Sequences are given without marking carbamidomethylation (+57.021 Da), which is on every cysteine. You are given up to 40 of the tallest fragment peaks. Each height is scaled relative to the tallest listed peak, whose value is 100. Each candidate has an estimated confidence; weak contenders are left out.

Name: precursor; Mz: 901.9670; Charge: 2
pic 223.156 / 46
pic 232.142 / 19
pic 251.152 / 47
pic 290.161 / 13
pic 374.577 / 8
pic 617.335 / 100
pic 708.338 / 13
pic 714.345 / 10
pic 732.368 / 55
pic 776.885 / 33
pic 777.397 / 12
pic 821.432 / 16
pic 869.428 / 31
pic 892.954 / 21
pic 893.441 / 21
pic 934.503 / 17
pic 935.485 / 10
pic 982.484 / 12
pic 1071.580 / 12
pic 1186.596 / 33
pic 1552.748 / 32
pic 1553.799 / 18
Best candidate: HLGGSQQLLHN[+0.9840]KQEGR
Certainty: 0.80
Next best: HLGGSQQLLHNKQ[+0.9840]EGR (confidence 0.05)
Observed mass: 1801.919 Da
Matched peaks under the best match: 223.156: a2 | 232.142: y2 | 251.152: b2 | 290.161: b3-H2O | 617.335: y5 | 708.338: b7 | 714.345: y6-H2O | 732.368: y6 | 776.885: y14++ | 777.397: b14-H2O++ | 821.432: b8 | 869.428: y7 | 892.954: precursor-H2O++ | 893.441: precursor-NH3++ | 934.503: b9 | 1071.580: b10 | 1186.596: b11 | 1553.799: b14-H2O

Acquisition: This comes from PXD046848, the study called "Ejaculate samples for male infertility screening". The origin of the sample is Homo sapiens. The study compares the proteome of whole ejaculate with the proteomes of seminal plasma and spermatozoa separated from the same ejaculate. The aim is to judge whether ejaculate can serve as a simple specimen for protein markers of male fertility. Semen came from three healthy normozoospermic fertile donors; each fraction was measured by label-free shotgun proteomics with technical replicate injections. Sample conditions: material: seminal plasma; clinical group: healthy normozoospermic fertile. Digestion enzyme: trypsin. Data acquired on Q Exactive HF.